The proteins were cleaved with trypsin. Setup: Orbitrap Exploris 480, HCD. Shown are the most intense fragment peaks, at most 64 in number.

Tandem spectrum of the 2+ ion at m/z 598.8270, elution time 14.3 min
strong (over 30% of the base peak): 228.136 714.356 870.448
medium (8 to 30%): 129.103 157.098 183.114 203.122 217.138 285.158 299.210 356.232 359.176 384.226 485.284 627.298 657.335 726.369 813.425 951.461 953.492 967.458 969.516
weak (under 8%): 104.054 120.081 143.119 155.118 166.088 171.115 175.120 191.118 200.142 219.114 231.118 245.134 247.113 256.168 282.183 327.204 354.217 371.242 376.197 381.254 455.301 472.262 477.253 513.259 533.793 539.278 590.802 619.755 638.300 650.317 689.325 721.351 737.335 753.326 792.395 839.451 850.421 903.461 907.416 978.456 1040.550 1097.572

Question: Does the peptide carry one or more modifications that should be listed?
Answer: No reportable modification.

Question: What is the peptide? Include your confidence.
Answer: {"VGAVGVGGDNPVR": "secure, 99%"}

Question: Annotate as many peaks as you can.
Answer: 175.120 -> y1, 371.242 -> y3, 485.284 -> y4, 657.335 -> y6, 714.356 -> y7, 813.425 -> y8, 870.448 -> y9, 969.516 -> y10, 1040.550 -> y11, 1097.572 -> y12, 157.098 -> b2, 228.136 -> b3, 327.204 -> b4, 384.226 -> b5, 354.217 -> y3-17, 129.103 -> a2, 200.142 -> a3, 299.210 -> a4, 356.232 -> a5, 143.119 -> int AV-28, 171.115 -> int AV, 256.168 -> int VGV, 285.158 -> int GAVG

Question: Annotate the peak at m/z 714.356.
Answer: The peak at m/z 714.356 belongs to y7, i.e. the last 7 residues (GGDNPVR), charge 1+.

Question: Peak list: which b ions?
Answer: b2, b3, b4 and b5.

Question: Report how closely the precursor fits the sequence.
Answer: A theoretical m/z of 598.8227 puts the error at +7.1 ppm.